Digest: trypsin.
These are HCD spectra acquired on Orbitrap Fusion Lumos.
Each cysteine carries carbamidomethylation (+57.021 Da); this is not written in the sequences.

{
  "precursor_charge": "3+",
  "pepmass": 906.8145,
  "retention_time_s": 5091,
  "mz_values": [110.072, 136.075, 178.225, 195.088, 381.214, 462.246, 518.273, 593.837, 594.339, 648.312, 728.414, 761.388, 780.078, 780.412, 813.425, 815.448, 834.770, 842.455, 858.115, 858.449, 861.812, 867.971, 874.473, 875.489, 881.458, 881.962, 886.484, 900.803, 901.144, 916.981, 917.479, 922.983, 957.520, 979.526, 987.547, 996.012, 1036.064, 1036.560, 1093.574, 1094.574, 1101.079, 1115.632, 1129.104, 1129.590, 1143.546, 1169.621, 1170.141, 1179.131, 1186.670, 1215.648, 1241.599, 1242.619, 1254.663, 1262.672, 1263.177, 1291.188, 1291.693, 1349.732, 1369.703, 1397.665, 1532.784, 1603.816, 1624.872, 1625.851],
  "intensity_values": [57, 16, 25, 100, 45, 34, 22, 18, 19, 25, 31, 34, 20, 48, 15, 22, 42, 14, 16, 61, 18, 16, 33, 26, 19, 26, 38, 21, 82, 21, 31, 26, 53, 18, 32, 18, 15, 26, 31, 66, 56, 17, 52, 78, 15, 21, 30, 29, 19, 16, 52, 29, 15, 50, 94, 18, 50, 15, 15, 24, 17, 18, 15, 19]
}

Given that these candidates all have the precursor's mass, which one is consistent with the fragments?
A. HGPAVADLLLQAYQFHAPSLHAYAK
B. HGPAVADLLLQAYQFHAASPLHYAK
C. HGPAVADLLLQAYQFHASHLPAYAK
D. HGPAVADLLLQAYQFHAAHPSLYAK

Selected: B, HGPAVADLLLQAYQFHAASPLHYAK. Per candidate, the matched b and y ions number 28 for A, 33 for B, 28 for C and 29 for D.

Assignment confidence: 0.99
Fragment matches: 110.072 imm. H; 136.075 imm. Y; 195.088 b2; 381.214 y3; 462.246 b5; 518.273 y4; 593.837 b12^2; 594.339 b12^2+i; 648.312 b7; 728.414 y6; 761.388 b8; 815.448 y7; 874.473 b9; 881.458 b16^2; 881.962 b16^2+i; 886.484 y8; 900.803 precursor-18^3; 901.144 precursor-17^3; 916.981 b17^2; 917.479 b17^2+i; 922.983 y16^2; 957.520 y9; 979.526 y17^2; 987.547 b10; 996.012 b19^2; 1036.064 y18^2; 1036.560 y18^2+i; 1093.574 y19^2; 1094.574 y10; 1101.079 b21^2; 1115.632 b11; 1129.104 y20^2; 1169.621 b22^2; 1186.670 b12; 1242.619 b23-17^2; 1262.672 y23^2; 1263.177 y23^2+i; 1291.188 y24^2; 1291.693 y24^2+i; 1349.732 b13; 1369.703 y12; 1532.784 y13; 1603.816 y14; 1624.872 b15